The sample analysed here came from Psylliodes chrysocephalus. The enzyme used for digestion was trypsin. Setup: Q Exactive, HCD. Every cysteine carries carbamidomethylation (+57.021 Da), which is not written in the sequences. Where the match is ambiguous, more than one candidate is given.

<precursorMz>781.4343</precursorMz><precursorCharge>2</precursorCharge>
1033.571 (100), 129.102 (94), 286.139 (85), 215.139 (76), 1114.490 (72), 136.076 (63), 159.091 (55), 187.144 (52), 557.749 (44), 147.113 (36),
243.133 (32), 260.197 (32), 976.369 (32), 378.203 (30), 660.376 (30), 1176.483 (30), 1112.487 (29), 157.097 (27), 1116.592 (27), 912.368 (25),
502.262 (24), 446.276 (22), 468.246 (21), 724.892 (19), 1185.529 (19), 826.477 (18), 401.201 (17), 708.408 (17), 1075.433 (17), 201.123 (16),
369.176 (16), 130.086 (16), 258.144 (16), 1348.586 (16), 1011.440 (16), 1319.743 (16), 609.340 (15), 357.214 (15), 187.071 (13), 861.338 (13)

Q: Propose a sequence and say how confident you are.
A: {"IEGTKPIDVYWLK": "confident"}

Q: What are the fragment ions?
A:
1033.571,y(8)
129.102,y(1)-H2O
215.139,a(2)
136.076,immonium Y
159.091,immonium W
147.113,y(1)
243.133,b(2)
260.197,y(2)
660.376,y(11)++
1116.592,b(10)
446.276,y(3)
724.892,y(12)++
401.201,b(4)
708.408,y(5)
130.086,y(1)-NH3
1319.743,y(11)
609.340,y(4)
187.071,int EG
Probably mixed in: VGEVTVDMMYGGM(ox)R (2+), giving b(2) 157.097, b(3) 286.139, y(7) 861.338, y(8) 976.369, y(9) 1075.433, y(10) 1176.483